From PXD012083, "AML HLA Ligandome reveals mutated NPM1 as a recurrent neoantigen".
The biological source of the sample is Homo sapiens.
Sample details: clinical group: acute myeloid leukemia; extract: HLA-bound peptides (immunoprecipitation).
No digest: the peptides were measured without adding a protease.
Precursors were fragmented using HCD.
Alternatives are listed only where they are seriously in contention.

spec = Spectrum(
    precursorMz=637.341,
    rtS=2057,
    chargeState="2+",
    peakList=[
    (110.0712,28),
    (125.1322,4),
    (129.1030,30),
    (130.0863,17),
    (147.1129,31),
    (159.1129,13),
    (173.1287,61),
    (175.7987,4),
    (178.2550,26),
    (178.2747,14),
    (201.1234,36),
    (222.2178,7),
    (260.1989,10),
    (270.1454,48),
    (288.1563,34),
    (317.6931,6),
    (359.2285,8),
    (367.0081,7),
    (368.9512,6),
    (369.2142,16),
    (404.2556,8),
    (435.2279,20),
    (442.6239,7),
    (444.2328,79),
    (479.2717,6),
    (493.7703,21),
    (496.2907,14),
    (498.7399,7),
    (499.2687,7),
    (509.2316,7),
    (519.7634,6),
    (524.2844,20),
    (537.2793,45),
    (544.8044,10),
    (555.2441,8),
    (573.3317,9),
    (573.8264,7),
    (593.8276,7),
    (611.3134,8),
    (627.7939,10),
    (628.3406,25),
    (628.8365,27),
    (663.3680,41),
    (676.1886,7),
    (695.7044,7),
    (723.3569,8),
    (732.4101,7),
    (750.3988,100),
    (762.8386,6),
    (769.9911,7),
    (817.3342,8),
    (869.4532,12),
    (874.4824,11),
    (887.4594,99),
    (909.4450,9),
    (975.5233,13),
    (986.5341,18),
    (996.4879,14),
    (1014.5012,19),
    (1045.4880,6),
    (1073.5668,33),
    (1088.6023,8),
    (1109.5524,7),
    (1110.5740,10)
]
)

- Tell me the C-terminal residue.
  Lysine [K].

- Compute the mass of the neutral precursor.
  Neutral mass = 2 × (m/z − 1.00728) = 1272.667 Da.

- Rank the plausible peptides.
  SLSVHSGTTGSLK
Match confidence: 0.99

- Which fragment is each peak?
  147.11 = y1 | 260.20 = y2 | 404.26 = y4 | 663.37 = y7 | 750.40 = y8 | 887.46 = y9 | 444.23 = y9++ | 986.53 = y10 | 493.77 = y10++ | 1073.57 = y11 | 537.28 = y11++ | 593.83 = y12++ | 201.12 = b2 | 288.16 = b3 | 524.28 = b5 | 611.31 = b6 | 1014.50 = b11 | 129.10 = y1-H2O | 130.09 = y1-NH3 | 869.45 = y9-H2O | 435.23 = y9-H2O++ | 270.15 = b3-H2O | 369.21 = b4-H2O | 909.45 = b10-H2O | 996.49 = b11-H2O | 498.74 = b11-H2O++ | 1109.55 = b12-H2O | 173.13 = a2 | 496.29 = a5 | 628.34 = parent-H2O++ | 628.84 = parent-NH3++ | 110.07 = H immonium

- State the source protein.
  Serine/threonine/tyrosine-interacting protein (STYX, Q8WUJ0), residues 191 to 203.

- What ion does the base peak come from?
  m/z 750.3988 is y8: the last 8 residues (SGTTGSLK), charge 1+.

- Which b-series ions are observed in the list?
  b2, b3, b5, b6 and b11.

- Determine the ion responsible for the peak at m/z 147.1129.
  The peak at m/z 147.1129 is assigned to y1, which represents the last residue (K), charge 1+.